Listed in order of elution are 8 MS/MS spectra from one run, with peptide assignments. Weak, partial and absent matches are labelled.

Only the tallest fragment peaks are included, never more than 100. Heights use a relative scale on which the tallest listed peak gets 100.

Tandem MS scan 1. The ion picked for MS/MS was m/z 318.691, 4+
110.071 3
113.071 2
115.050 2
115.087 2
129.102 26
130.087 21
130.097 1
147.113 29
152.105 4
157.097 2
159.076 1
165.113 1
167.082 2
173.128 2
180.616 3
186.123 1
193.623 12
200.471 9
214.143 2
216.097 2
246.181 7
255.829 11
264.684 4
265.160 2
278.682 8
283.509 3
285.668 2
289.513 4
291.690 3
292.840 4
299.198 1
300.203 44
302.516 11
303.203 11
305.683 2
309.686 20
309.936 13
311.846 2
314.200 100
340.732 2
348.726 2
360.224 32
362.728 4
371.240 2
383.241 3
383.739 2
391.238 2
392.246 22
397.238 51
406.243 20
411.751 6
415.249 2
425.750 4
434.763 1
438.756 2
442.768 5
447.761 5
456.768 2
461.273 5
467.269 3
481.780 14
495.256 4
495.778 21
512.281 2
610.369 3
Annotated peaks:
314.200	b6++
397.238	b8-H2O++
360.224	y4+
147.113	y1+
129.102	y1-H2O+
130.087	y1-NH3+
406.243	b8++
303.203	y3+
278.682	b5++
246.181	y2+
461.273	y5+
447.761	b9-H2O++
152.105	y3++
362.728	b7++
610.369	b6-NH3+
180.616	y4++
157.097	internal GV
115.087	a2+
216.097	internal TGG
456.768	b9++
115.050	internal GG
186.123	b5+++
159.076	internal SA
Possible identities: {"AARK(+42.05)SAPSTGGVK": "80%"}

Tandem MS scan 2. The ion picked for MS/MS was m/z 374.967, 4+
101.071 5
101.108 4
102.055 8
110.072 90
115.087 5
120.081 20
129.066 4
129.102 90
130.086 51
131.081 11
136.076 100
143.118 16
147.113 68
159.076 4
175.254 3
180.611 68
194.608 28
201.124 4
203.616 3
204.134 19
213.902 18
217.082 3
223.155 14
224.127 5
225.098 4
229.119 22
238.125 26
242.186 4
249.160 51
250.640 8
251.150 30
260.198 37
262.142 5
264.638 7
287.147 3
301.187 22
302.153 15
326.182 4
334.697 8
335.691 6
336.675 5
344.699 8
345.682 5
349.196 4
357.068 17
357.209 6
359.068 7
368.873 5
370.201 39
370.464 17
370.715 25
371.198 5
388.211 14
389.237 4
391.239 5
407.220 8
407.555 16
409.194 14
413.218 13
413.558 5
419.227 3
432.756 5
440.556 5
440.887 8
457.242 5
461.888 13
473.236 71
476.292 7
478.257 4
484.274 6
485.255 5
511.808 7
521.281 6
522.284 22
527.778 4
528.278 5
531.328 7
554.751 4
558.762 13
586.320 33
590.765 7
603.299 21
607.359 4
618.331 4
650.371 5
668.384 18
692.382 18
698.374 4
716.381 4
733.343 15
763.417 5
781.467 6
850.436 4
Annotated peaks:
129.102	y1-H2O+
110.072	imm. H
147.113	y1+
130.086	y1-NH3+
370.201	b3-H2O+
260.198	y2+
251.150	b2+
194.608	b3++
238.125	b4++
370.715	p-NH3++++
229.119	b4-H2O++
603.299	b6+
668.384	y5+
370.464	p-H2O++++
302.153	b6++
409.194	internal HRD
223.155	a2+
388.211	b3+
413.218	b11+++
131.081	internal SA-CO
334.697	y5++
511.808	y9++
264.638	b5-H2O++
531.328	y4+
476.292	y8++
781.467	y6+
357.209	y3-H2O+
101.071	internal AG-CO
391.239	y6++
650.371	y5-H2O+
225.098	internal HS
698.374	b7-H2O+
716.381	b7+
242.186	y2-H2O+
101.108	imm. K
326.182	y5-NH3++
159.076	internal SA
129.066	internal AG
Possible identities: {"HLHSAGIIHRDLK": "99%"}
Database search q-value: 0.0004

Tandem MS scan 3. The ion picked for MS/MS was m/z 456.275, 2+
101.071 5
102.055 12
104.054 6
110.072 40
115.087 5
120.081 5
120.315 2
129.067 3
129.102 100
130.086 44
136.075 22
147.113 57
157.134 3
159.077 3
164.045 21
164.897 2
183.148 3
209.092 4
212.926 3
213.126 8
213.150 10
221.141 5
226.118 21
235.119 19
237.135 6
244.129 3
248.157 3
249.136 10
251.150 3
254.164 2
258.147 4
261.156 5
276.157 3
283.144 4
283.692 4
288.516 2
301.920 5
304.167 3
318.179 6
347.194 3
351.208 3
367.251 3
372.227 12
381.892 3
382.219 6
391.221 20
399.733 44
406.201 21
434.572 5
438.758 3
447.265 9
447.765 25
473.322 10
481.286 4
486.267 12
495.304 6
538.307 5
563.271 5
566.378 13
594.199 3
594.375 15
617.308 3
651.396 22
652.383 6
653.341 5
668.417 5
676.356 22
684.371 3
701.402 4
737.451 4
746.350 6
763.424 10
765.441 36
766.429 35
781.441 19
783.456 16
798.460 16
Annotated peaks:
129.102	y1-H2O+
147.113	y1+
399.733	y7++
130.086	y1-NH3+
765.441	b7+
447.765	p-NH3++
651.396	b6+
391.221	y7-NH3++
781.441	y7-NH3+
798.460	y7+
594.375	b5+
566.378	a5+
447.265	p-H2O++
495.304	b4+
382.219	internal PRQ
318.179	y3+
261.156	y2+
101.071	imm. Q
538.307	internal PRQVG
481.286	internal PRQV
701.402	y6+
351.208	y6++
183.148	a2+
684.371	y6-NH3+
244.129	y2-NH3+
367.251	b3+
248.157	b4++
Possible identities: {"LPRQVGNK": "99%"}
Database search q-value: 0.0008

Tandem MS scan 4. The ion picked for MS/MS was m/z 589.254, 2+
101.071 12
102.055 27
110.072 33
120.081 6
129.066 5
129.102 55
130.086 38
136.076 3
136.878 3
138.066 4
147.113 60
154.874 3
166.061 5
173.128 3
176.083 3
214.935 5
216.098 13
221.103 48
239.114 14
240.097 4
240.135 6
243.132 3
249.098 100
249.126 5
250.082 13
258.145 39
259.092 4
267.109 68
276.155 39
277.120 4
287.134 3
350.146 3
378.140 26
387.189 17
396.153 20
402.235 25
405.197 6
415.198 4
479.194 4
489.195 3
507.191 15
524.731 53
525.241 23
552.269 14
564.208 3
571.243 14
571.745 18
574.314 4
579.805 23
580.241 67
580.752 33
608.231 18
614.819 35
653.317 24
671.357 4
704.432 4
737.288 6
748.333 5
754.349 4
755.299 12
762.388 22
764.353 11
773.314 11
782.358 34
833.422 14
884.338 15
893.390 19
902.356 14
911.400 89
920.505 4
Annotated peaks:
249.098	b2-H2O+
911.400	y7+
267.109	b2+
580.241	p-H2O++
147.113	y1+
129.102	y1-H2O+
524.731	y8++
276.155	y2+
258.145	y2-H2O+
130.086	y1-NH3+
782.358	y6+
110.072	imm. H
580.752	p-NH3++
102.055	a1+
378.140	b3-H2O+
653.317	y5+
396.153	b3+
893.390	y7-H2O+
608.231	b5-H2O+
387.189	y3-H2O+
884.338	b7-H2O+
507.191	b4-H2O+
902.356	b7+
552.269	y4+
239.114	a2+
755.299	b6-H2O+
773.314	b6+
764.353	y6-H2O+
405.197	y3+
120.081	imm. F
249.126	internal TF
259.092	internal EE
277.120	internal FE
Possible identities: {"EHEETFEEK": "99%"}
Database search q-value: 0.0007

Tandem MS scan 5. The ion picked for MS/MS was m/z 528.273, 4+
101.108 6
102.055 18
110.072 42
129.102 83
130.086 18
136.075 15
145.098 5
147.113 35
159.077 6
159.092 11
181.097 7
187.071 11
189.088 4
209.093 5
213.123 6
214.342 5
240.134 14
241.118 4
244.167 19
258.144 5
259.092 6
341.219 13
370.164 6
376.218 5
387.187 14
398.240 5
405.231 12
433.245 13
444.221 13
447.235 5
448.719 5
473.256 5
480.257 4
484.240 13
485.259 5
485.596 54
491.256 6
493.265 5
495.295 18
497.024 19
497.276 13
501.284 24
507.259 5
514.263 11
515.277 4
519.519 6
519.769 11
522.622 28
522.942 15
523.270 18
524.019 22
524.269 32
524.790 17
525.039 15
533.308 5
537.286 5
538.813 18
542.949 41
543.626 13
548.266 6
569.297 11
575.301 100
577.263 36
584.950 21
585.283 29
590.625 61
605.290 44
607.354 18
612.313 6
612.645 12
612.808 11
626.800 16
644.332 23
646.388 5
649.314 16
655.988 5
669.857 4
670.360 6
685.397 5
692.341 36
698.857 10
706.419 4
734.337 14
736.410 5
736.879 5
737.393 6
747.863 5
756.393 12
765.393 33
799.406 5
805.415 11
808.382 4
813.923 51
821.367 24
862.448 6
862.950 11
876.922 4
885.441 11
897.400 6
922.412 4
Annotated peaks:
575.301	y18+++
129.102	y1-H2O+
590.625	b18+++
813.923	y17++
110.072	imm. H
542.949	y17+++
147.113	y1+
765.393	y16++
524.269	p-NH3++++ isotope
524.019	p-NH3++++
244.167	y2+
538.813	y11++
607.354	y12++
495.295	y5+
102.055	imm. E
130.086	y1-NH3+
240.134	b2-H2O+
387.187	b3+
341.219	y3+
484.240	b4+
756.393	y16-H2O++
405.231	y12+++
885.441	b18++
805.415	y17-NH3++
862.950	y18++ isotope
370.164	b3-NH3+
862.448	y18++
259.092	internal EE
101.108	a1+
897.400	b9+
736.879	y15++
398.240	y4+
258.144	b2+
241.118	b2-NH3+
876.922	b18-NH3++
Possible identities: {"KEEPPGGSDHSGARPIPGPPK": "99%"}
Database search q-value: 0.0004

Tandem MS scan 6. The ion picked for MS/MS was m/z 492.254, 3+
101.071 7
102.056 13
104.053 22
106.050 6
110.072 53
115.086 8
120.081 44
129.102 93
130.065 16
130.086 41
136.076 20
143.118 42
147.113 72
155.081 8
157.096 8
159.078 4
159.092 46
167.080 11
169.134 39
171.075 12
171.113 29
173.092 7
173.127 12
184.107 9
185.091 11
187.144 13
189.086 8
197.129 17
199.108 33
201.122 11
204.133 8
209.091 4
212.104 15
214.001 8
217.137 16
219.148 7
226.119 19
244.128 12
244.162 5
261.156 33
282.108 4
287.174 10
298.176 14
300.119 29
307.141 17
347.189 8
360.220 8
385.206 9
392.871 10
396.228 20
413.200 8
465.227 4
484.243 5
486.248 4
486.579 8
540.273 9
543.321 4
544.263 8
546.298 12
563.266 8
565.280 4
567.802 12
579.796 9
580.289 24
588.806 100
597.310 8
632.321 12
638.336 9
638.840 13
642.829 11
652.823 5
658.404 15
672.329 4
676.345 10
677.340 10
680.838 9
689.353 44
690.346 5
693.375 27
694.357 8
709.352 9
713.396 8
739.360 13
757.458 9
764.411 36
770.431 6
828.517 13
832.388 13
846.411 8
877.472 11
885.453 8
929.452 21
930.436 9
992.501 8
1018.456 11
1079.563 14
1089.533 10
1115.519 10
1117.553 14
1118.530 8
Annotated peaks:
129.102	y1-H2O+
147.113	y1+
159.092	imm. W
689.353	y11++
130.086	y1-NH3+
261.156	y2+
580.289	b5-H2O+
104.053	imm. M
929.452	b8+
212.104	b2+
102.056	imm. E
546.298	y4+
567.802	y9++
244.128	y2-NH3+
632.321	y10++
877.472	y7+
677.340	y5+
1115.519	b9+
680.838	y11-NH3++
184.107	a2+
360.220	y3+
486.579	p-NH3+++
486.248	p-H2O+++
465.227	b8++
Possible identities: {"PNETRSLMWVNK": "99%"}
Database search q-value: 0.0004

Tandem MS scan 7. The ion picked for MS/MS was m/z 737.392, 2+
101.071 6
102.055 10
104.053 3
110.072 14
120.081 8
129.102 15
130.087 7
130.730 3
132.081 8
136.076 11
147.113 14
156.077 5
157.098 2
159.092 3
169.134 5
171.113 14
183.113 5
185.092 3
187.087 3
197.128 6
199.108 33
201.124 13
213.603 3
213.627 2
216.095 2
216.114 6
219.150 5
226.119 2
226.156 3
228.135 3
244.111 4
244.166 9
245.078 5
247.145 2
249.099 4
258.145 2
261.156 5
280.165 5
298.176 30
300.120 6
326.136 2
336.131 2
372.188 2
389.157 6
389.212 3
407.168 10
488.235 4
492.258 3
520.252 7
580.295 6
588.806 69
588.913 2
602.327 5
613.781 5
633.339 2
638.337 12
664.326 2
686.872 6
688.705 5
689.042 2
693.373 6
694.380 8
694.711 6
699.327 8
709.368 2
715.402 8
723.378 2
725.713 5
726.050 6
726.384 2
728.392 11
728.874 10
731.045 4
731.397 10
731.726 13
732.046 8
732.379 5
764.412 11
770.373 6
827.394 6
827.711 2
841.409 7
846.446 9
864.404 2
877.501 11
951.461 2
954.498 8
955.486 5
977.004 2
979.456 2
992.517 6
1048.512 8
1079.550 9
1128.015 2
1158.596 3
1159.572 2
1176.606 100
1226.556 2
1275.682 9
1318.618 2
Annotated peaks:
1176.606	y11+
588.806	y11++
199.108	b2+
298.176	b3+
129.102	y1-H2O+
147.113	y1+
171.113	a2+
201.124	internal IS
638.337	y12++
764.412	y7+
877.501	y8+
728.392	p-H2O++
728.874	p-NH3++
1079.550	y10+
1275.682	y12+
130.087	y1-NH3+
992.517	y9+
693.373	y6+
580.295	y5+
300.120	internal PSD
686.872	y13++
197.128	internal PV
169.134	internal PV-CO
183.113	internal IS-H2O
280.165	b3-H2O+
185.092	internal PS
1158.596	y11-H2O+
1159.572	y11-NH3+
664.326	b13++
157.098	internal PS-CO
Possible identities: {"TPVPSDIAISRSCK": "99%"}
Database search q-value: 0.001

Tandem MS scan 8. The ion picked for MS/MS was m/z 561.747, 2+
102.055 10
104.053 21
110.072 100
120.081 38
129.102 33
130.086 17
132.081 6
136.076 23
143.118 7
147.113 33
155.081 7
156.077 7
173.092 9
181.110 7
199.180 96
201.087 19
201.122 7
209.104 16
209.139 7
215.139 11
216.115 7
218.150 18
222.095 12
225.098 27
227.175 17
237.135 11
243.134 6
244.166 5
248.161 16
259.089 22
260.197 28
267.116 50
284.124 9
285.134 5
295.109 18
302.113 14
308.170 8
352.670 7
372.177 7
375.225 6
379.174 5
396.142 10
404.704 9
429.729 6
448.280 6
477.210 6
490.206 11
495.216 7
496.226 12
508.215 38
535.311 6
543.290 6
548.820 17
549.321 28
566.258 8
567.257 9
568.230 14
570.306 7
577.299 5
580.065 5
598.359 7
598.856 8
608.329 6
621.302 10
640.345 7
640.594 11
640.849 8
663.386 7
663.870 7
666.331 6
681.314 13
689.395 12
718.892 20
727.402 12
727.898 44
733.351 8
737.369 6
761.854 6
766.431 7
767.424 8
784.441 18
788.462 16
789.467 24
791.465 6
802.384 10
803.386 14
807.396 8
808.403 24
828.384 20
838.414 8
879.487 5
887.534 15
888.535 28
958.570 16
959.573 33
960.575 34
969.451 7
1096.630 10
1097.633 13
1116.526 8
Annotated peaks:
110.072	imm. H
267.116	a2+
120.081	imm. F
136.076	imm. Y
259.089	y2+
104.053	imm. M
828.384	y7+
295.109	b2+
568.230	y5+
681.314	y6+
496.226	y8++
396.142	y3+
Possible identities: {"MYFLTAHHC": "85%"}
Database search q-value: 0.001

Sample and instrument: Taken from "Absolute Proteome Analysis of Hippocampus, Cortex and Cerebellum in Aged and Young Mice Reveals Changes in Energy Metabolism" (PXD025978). Source organism: Mus musculus. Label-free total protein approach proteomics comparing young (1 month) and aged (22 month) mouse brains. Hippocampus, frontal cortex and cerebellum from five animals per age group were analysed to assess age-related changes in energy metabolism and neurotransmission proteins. The sample: strain: C57BL/10J; extract: SDS lysate, MED FASP LysC and trypsin digest. Protease: trypsin. Fragmentation: HCD; instrument: Q Exactive HF.